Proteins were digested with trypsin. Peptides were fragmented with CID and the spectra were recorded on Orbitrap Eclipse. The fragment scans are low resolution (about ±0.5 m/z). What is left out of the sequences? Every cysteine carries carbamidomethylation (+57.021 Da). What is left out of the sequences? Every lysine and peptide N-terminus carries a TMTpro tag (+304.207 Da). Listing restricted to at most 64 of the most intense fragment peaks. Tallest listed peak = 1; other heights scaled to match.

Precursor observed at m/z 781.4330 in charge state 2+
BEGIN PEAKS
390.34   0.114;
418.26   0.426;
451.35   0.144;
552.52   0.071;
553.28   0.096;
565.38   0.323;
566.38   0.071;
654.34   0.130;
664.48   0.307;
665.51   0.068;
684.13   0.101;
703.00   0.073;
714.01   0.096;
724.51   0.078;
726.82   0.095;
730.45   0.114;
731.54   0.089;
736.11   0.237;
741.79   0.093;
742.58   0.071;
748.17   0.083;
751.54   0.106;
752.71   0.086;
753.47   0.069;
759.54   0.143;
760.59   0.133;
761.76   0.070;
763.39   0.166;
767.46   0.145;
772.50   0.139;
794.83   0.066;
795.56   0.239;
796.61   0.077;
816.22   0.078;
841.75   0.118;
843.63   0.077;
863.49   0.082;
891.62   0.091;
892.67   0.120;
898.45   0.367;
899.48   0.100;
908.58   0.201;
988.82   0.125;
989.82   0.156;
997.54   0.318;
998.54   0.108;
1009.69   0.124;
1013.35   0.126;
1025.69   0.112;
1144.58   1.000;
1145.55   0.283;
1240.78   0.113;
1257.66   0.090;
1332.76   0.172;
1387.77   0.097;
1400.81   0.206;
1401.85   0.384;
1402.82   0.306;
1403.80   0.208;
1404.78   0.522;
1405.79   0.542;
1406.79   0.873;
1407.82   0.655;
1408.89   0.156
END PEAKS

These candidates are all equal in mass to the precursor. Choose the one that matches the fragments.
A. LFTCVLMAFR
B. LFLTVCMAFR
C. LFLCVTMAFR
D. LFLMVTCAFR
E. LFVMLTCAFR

Answer: E

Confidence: 99%
Explained peaks:
m/z 1144.58: y9
m/z 418.26: b1
m/z 898.45: y7
m/z 565.38: b2
m/z 997.54: y8
m/z 664.48: b3
m/z 1145.55: y9 13C
m/z 795.56: b4
m/z 908.58: b5
m/z 767.46: y6 or a4
m/z 772.50: p-18^2
m/z 654.34: y5
m/z 1009.69: b6
m/z 390.34: a1
m/z 1240.78: b8
m/z 998.54: y8 13C
m/z 899.48: y7 13C
m/z 1387.77: b9
m/z 553.28: y4
m/z 796.61: b4 13C
m/z 566.38: b2 13C
m/z 665.51: b3 13C